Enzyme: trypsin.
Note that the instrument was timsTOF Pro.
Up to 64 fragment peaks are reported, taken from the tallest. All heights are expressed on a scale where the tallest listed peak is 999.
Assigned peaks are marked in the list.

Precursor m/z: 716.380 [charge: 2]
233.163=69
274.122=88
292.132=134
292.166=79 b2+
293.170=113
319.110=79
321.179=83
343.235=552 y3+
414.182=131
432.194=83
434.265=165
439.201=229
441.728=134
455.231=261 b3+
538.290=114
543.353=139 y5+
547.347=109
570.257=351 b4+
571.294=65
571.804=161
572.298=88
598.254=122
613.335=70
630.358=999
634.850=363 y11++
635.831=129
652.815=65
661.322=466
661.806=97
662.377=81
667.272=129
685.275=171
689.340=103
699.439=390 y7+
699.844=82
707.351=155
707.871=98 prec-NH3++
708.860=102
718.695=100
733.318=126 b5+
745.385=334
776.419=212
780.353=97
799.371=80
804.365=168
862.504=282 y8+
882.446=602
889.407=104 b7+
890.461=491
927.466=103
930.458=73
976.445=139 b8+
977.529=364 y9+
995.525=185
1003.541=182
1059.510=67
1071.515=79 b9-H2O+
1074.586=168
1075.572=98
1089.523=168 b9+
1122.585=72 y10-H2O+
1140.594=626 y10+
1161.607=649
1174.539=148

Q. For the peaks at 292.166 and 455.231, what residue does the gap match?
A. Delta = 163.065; match: tyrosine (Y) (residue mass 163.063).

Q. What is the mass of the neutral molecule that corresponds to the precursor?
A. 1430.745 Da, from (m/z − 1.00728) × 2.

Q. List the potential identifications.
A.
  YKYDYGVSIPVK (confidence 99%)

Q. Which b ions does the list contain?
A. b2, b3, b4, b5, b7, b8 and b9.

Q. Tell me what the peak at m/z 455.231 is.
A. Identity of m/z 455.231: b3+ - the first 3 residues (YKY), charge 1+.